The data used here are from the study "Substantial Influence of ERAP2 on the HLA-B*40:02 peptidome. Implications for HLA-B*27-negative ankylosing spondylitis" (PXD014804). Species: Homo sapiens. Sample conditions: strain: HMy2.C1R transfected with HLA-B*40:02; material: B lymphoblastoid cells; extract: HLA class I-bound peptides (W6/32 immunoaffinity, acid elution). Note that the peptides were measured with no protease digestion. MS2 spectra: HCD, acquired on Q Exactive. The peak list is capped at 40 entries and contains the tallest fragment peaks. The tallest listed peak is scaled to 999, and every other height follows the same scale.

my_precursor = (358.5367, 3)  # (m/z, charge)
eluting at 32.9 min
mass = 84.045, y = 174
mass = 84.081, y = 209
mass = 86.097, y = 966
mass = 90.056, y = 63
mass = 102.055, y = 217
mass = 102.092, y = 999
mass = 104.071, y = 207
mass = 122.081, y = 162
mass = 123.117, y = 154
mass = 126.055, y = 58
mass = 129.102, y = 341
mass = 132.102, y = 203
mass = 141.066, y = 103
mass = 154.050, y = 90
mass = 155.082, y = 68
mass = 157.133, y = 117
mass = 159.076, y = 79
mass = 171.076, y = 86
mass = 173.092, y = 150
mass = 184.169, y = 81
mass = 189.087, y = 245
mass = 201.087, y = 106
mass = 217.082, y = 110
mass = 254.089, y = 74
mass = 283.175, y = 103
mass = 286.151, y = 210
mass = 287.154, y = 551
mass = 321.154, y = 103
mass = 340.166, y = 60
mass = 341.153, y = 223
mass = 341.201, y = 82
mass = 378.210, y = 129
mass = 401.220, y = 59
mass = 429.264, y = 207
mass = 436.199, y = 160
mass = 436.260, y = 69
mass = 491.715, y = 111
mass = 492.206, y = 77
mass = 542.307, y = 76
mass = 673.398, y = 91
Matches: {"SEALQREKI": 0.90}
Formula: C45H80N14O16; Backbone bonds with an ion: 3 of 8; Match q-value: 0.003
Fragment annotation:
mass = 84.045, y = 174, ion = immonium E-H2O
mass = 84.081, y = 209, ion = immonium K-NH3
mass = 86.097, y = 966, ion = immonium L/I
mass = 90.056, y = 63, ion = ?
mass = 102.055, y = 217, ion = immonium E
mass = 102.092, y = 999, ion = ?
mass = 104.071, y = 207, ion = ?
mass = 122.081, y = 162, ion = ?
mass = 123.117, y = 154, ion = ?
mass = 126.055, y = 58, ion = ?
mass = 129.102, y = 341, ion = ?
mass = 132.102, y = 203, ion = y_1
mass = 141.066, y = 103, ion = ?
mass = 154.050, y = 90, ion = ?
mass = 155.082, y = 68, ion = ?
mass = 157.133, y = 117, ion = ?
mass = 159.076, y = 79, ion = ?
mass = 171.076, y = 86, ion = ?
mass = 173.092, y = 150, ion = ?
mass = 184.169, y = 81, ion = ?
mass = 189.087, y = 245, ion = a_2
mass = 201.087, y = 106, ion = ?
mass = 217.082, y = 110, ion = b_2
mass = 254.089, y = 74, ion = ?
mass = 283.175, y = 103, ion = ?
mass = 286.151, y = 210, ion = ?
mass = 287.154, y = 551, ion = ?
mass = 321.154, y = 103, ion = ?
mass = 340.166, y = 60, ion = ?
mass = 341.153, y = 223, ion = ?
mass = 341.201, y = 82, ion = ?
mass = 378.210, y = 129, ion = ?
mass = 401.220, y = 59, ion = ?
mass = 429.264, y = 207, ion = y_7²⁺
mass = 436.199, y = 160, ion = ?
mass = 436.260, y = 69, ion = ?
mass = 491.715, y = 111, ion = ?
mass = 492.206, y = 77, ion = ?
mass = 542.307, y = 76, ion = QREK internal
mass = 673.398, y = 91, ion = y_5